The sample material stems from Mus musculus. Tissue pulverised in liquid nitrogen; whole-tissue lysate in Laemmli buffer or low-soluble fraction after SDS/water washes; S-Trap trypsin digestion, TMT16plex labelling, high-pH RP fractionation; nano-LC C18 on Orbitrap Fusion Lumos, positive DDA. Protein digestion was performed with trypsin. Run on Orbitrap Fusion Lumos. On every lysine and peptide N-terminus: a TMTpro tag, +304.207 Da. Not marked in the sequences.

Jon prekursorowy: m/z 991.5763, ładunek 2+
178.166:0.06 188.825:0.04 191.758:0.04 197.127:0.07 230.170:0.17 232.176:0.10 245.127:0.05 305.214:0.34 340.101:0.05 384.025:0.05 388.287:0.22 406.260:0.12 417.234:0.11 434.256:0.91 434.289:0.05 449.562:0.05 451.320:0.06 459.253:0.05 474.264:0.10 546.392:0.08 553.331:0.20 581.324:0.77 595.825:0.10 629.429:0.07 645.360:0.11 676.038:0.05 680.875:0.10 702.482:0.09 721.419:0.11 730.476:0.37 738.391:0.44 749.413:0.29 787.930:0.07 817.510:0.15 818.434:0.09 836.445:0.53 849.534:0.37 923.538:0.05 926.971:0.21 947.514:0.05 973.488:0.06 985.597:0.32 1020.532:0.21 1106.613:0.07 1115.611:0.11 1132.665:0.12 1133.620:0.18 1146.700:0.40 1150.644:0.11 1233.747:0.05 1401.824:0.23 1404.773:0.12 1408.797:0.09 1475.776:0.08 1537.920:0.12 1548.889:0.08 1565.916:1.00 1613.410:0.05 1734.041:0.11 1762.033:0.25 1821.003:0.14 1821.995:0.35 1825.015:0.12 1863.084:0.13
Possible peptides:
- EFPASPSIKPVTT - confident, 99%
Modifications: only the fixed ones; Formula: C79[13C]14H150N16[15N]4O26; Monoisotopic mass: 1981.1381 Da; Backbone bonds with an ion: 9 of 12; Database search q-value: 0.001; Protein match: Nascent polypeptide-associated complex subunit alpha, muscle-specific form (Naca, P70670); Location: 1600-1612; Organism: Mus musculus; Termini: one end was not made by the enzyme; Stretches of unproven order: P3-A4, P6-S7, P10-V11
Matched peaks: 197.127 PV internal | 245.127 FP internal | 305.214 cleaved tag | 406.260 a1 | 417.234 y4 | 434.256 b1 | 546.392 IK internal | 553.331 a2 | 581.324 b2 | 629.429 KPV internal | 721.419 a4 | 730.476 PSIK internal | 749.413 b4 | 818.434 b5-H2O | 836.445 b5 | 849.534 y5 | 923.538 b12-NH3^2 | 1020.532 b7 | 1115.611 b8-H2O | 1133.620 b8 | 1146.700 y8 | 1401.824 y11 | 1537.920 a9 | 1548.889 y12 | 1565.916 b9 | 1734.041 a11 | 1762.033 b11 | 1863.084 b12